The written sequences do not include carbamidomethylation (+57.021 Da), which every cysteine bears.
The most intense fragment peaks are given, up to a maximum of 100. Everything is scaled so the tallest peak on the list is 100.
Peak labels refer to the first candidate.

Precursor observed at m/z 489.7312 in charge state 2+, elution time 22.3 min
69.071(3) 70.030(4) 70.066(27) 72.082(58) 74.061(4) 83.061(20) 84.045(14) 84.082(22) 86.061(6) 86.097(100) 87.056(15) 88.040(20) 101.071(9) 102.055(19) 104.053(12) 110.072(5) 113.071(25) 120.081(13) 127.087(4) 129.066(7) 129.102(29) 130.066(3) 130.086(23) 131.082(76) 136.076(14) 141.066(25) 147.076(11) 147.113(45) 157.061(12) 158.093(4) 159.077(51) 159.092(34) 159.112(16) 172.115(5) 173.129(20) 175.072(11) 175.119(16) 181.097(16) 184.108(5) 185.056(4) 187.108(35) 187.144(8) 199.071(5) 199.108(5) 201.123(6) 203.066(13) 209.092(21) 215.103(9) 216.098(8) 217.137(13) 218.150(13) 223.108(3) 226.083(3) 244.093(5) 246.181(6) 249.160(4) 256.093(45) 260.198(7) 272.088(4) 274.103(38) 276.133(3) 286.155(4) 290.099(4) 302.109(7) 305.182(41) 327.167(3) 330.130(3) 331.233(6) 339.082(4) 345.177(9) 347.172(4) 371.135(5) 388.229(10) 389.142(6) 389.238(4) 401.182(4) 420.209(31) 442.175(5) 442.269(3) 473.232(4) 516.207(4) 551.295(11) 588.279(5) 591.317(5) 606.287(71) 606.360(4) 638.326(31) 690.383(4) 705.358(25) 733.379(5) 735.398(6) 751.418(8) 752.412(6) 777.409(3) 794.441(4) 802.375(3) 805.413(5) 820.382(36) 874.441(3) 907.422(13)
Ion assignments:
- y1 +K, 147.113
- y2 +A, 218.150
- y3 +S, 305.182
- y4 +D, 420.209
- y5 +W, 606.287
- y6 +V, 705.358
- y7 +D, 820.382
- y8 +S, 907.422
- b2 +AS, 159.077
- b3 +D, 274.103
- y1-18, 129.102
- y1-17, 130.086
- y2-17, 201.123
- y5-18, 588.279
- y7-18, 802.375
- b2-18, 141.066
- b3-18, 256.093
- a2, 131.082
- internal SD-28, 175.072
- internal SD-18, 185.056
- internal DV-28, 187.108
- internal SD, 203.066
- internal DV, 215.103
- internal VW, 286.155
- internal DVW, 401.182
- internal DVWD, 516.207
- imm(V), 72.082
- imm(K-17), 84.082
- imm(D), 88.040
- imm(W), 159.092
Proposed peptide: ASDVWDSAK [99%]
Modifications: none | Error: +2.5 ppm | Intensity explained: 54% | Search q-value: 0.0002 | Measured neutral mass: 977.448 Da | Order not shown by the fragments: none

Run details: Protease: trypsin. The fragments were produced by HCD.